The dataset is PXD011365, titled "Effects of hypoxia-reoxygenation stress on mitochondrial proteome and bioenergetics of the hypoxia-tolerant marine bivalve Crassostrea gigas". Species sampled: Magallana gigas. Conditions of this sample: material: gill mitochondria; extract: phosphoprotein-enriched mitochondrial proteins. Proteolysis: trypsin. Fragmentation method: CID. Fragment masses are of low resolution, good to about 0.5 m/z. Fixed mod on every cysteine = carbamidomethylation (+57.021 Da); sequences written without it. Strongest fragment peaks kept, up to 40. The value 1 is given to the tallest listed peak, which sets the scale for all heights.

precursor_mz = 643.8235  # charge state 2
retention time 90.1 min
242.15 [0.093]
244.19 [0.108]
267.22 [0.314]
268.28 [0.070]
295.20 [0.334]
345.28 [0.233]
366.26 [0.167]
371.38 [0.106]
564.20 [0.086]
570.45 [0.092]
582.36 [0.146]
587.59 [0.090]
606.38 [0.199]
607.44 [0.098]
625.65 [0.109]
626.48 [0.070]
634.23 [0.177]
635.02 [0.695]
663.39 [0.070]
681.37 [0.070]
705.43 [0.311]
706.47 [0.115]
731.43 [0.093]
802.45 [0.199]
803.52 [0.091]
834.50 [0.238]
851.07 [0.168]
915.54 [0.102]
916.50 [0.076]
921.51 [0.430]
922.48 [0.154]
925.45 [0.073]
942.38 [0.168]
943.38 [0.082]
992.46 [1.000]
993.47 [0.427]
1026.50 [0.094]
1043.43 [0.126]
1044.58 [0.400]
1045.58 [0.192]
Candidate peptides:
* FFASQVDFTPK - 0.99
Mods: none | Molecular formula: C62H87N13O17 | Intensity explained: 62% | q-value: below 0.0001 | Precursor neutral mass: 1285.632 Da
Explained peaks:
242.15 [0.093] (?)
244.19 [0.108] (y2)
267.22 [0.314] (a2)
268.28 [0.070] (?)
295.20 [0.334] (b2)
345.28 [0.233] (y3)
366.26 [0.167] (b3)
371.38 [0.106] (?)
564.20 [0.086] (b5-NH3)
570.45 [0.092] (y10++)
582.36 [0.146] (?)
587.59 [0.090] (?)
606.38 [0.199] (?)
607.44 [0.098] (?)
625.65 [0.109] (?)
626.48 [0.070] (?)
634.23 [0.177] (?)
635.02 [0.695] (parent-H2O++)
663.39 [0.070] (b6-NH3)
681.37 [0.070] (?)
705.43 [0.311] (?)
706.47 [0.115] (?)
731.43 [0.093] (?)
802.45 [0.199] (?)
803.52 [0.091] (?)
834.50 [0.238] (y7)
851.07 [0.168] (?)
915.54 [0.102] (?)
916.50 [0.076] (?)
921.51 [0.430] (y8)
922.48 [0.154] (y8 iso1)
925.45 [0.073] (b8-NH3)
942.38 [0.168] (b8)
943.38 [0.082] (b8 iso1)
992.46 [1.000] (y9)
993.47 [0.427] (y9 iso1)
1026.50 [0.094] (b9-NH3)
1043.43 [0.126] (b9)
1044.58 [0.400] (?)
1045.58 [0.192] (?)